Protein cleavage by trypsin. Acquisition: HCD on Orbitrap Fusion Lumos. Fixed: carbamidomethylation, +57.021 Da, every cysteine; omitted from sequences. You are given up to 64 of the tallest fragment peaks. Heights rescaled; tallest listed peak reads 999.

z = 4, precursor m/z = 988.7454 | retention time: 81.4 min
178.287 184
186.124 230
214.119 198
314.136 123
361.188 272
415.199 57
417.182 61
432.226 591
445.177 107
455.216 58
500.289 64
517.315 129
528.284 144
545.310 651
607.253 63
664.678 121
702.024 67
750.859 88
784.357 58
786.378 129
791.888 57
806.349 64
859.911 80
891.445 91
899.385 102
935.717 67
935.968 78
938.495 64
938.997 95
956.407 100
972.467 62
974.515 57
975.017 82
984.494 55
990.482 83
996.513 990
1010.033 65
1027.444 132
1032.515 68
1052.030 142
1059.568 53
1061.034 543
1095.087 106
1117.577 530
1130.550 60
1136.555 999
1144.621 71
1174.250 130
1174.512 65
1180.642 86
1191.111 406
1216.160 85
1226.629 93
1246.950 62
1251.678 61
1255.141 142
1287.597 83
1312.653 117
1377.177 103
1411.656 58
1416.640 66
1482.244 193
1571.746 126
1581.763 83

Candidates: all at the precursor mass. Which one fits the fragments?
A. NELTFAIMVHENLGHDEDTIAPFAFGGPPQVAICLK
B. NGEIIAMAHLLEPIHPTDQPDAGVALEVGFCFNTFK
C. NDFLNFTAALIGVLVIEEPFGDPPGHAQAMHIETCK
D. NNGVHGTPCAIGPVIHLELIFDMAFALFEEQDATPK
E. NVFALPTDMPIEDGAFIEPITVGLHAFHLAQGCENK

E (NVFALPTDMPIEDGAFIEPITVGLHAFHLAQGCENK). Ion types: b and y; matched: 1 for A, 0 for B, 1 for C, 0 for D and 23 for E.

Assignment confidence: confident, 99%
Ion assignments: 186.124 a2 | 214.119 b2 | 314.136 internal PTD | 361.188 b3 | 415.199 b4-NH3 | 432.226 b4 | 445.177 internal PTDM | 455.216 internal PIED | 517.315 a5 | 528.284 b5-NH3 | 545.310 b5 | 607.253 y5 | 664.678 y18+++ | 806.349 y7 | 891.445 y16++ | 984.494 parent-NH3++++ | 996.513 y18++ | 1052.030 y19-H2O++ | 1061.034 y19++ | 1117.577 y20++ | 1136.555 y31+++ | 1174.250 y32+++ | 1191.111 y21++ | 1226.629 y22++ | 1246.950 y34+++ | 1255.141 y23++ | 1312.653 y24++ | 1377.177 y25++ | 1411.656 y12 | 1482.244 y27++ | 1571.746 b15 | 1581.763 y14